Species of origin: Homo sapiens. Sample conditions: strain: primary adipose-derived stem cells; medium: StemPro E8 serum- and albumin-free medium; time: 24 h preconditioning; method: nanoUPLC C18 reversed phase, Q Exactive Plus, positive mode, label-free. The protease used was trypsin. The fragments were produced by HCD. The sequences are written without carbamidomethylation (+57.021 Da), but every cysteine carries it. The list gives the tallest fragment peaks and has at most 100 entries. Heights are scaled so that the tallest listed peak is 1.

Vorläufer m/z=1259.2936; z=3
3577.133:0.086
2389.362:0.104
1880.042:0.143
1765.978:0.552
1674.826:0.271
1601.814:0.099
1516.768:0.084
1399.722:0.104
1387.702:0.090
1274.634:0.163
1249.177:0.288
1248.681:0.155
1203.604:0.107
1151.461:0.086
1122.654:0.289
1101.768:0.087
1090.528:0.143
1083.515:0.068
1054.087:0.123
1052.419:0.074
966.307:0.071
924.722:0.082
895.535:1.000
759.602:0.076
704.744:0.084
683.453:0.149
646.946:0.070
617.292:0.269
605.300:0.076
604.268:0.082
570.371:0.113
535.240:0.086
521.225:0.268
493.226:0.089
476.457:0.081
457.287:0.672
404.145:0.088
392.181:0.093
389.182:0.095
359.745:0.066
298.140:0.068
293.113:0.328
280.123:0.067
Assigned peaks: 457.287 y4, 570.371 y5 +L, 683.453 y6 +L, 895.535 y8 +PD, 1122.654 y10 +NI, 1765.978 y17, 1054.087 y20^2+ +LDL, 392.181 b3 +VEY, 521.225 b4 +E, 1151.461 b10, 493.226 a4, 293.113 int EY, 389.182 int PQY, 535.240 int EYEL, 617.292 int PQYLD
First choice: VEYELSEEGDEPQYLDLPSTATSVNIPDLLPGRK selected as M+1, more likely than not, 70%; alternatively VEYELSEEGDEPQ[Deamidated]YLDLPSTATSVNIPDLLPGRK, less likely, 20%
Protein match: Fibronectin (FN1, P02751)
Position in protein: 752-785
Organism: Homo sapiens
Neutral mass: 3774.859 Da (M+1 peak)